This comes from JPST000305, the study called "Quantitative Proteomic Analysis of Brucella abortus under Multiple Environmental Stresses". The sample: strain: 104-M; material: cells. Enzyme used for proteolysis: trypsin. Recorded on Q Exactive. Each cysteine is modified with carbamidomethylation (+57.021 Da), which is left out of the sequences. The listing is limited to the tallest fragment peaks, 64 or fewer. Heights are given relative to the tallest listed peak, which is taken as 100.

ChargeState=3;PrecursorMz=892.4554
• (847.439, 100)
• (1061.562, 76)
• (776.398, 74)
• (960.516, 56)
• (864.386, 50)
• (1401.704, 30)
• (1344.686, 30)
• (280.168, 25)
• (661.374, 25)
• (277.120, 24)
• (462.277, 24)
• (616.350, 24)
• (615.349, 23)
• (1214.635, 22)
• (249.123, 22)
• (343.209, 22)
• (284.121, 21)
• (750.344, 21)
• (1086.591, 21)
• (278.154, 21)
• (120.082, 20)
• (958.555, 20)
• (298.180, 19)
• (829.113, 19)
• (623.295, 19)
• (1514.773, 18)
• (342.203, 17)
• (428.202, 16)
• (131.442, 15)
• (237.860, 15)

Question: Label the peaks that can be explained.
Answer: {"278.154": "y2 +MK", "462.277": "y4 +AL", "661.374": "y6 +AQ", "776.398": "y7 +D", "847.439": "y8 +A", "960.516": "y9 +L", "1061.562": "y10 +T", "1344.686": "y13 +PDA", "1401.704": "y14 +G", "1514.773": "y15 +I", "277.120": "b2 +FE", "750.344": "b7", "864.386": "b8 +N", "249.123": "a2", "120.082": "Imm-F"}

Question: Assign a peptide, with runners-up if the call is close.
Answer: FESGMVVNPVTIGPDATLADAQALMK - very high

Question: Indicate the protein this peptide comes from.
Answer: Inosine-5'-monophosphate dehydrogenase (guaB, Q577G1), residues 94 to 119.

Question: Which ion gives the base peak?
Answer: What appears at m/z 847.439 is y8, namely the last 8 residues (ADAQALMK), charge 1+.